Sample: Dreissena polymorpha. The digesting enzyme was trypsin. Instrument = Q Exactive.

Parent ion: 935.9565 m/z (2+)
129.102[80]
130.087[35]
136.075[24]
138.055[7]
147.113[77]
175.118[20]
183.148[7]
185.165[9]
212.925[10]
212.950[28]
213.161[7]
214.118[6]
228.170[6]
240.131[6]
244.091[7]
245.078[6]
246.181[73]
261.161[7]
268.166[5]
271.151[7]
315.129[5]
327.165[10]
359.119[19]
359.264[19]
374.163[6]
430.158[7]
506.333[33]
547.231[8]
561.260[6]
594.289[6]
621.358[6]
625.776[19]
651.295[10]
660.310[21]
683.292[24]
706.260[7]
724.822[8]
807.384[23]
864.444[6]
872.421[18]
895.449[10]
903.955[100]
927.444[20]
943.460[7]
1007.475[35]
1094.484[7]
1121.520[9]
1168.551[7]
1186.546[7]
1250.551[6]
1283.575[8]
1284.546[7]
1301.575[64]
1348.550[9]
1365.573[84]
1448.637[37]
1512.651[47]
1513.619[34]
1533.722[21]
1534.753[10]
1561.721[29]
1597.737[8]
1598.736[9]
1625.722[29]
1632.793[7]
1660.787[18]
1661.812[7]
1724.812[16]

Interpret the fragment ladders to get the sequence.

The precursor appears at m/z 935.9565 with charge 2+; its neutral mass is 1869.898 Da.

y ladder, read from the C-terminal end, beginning with water plus a proton (19.018):
y1 147.113: +128.095 = K
y2 246.181: +99.068 = V
y3 359.264: +113.083 = L/I
y4 506.333: +147.069 = F
y5 621.358: +115.025 = D
y7 864.444: +243.086 = maybe D + Q, or E + N, or G + W; order not shown
Step from the last y ion to MH+: 1006.46 = residues left unassigned

b ions read from the N-terminal end; the starting point is a proton (1.007):
b2 271.151: +270.144 = maybe N + R; order not shown
b4 547.231: +276.080 = maybe E + M(+15.99); order not shown
b5 660.310: +113.079 = L/I
b6 807.384: +147.074 = F
b8 1007.475: +200.091 = maybe A + E; order not shown
b9 1121.520: +114.045 = N
b10 1250.551: +129.031 = E
b11 1365.573: +115.022 = D
b12 1512.651: +147.078 = F
b13 1625.722: +113.071 = L/I
Gap between the last b ion and the whole peptide (MH+, less water): 227.17 = maybe K + V; order not shown

These singly charged ions give only part of the sequence: [270.144 Da][276.080 Da]LF[200.091 Da]NEDFLVK. I and L are not distinguished.

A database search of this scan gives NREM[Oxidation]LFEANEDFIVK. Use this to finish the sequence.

The gap of 270.144 is NR, calculated 270.144.
The gap of 276.080 is EM[Oxidation], calculated 276.078.
The gap of 200.091 is EA, calculated 200.080.
Total: 1869.893 Da calculated, 1869.898 Da from the precursor.

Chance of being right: 0.99
Annotation: 147.113 is y1, 246.181 is y2, 359.264 is y3, 506.333 is y4, 621.358 is y5, 864.444 is y7, 271.151 is b2, 547.231 is b4, 660.310 is b5, 807.384 is b6, 1007.475 is b8, 1121.520 is b9, 561.260 is b9 2+, 1250.551 is b10, 625.776 is b10 2+, 1365.573 is b11, 683.292 is b11 2+, 1512.651 is b12, 1625.722 is b13, 1724.812 is b14, 129.102 is y1-H2O, 130.087 is y1-NH3, 228.170 is y2-H2O, 872.421 is b7-CH4SO, 943.460 is b8-CH4SO, 1186.546 is b10-CH4SO, 1301.575 is b11-CH4SO, 1348.550 is b11-NH3, 1448.637 is b12-CH4SO, 1561.721 is b13-CH4SO, 1660.787 is b14-CH4SO, 1597.737 is a13, 903.955 is p-CH4SO 2+, 927.444 is p-NH3 2+, 185.165 is internal-IV-CO, 213.161 is internal-IV, 244.091 is internal-NE, 245.078 is internal-ED, 261.161 is internal-LF, 315.129 is internal-EAN, 359.119 is internal-NED, 430.158 is internal-ANED, 1598.736 is a13 isotope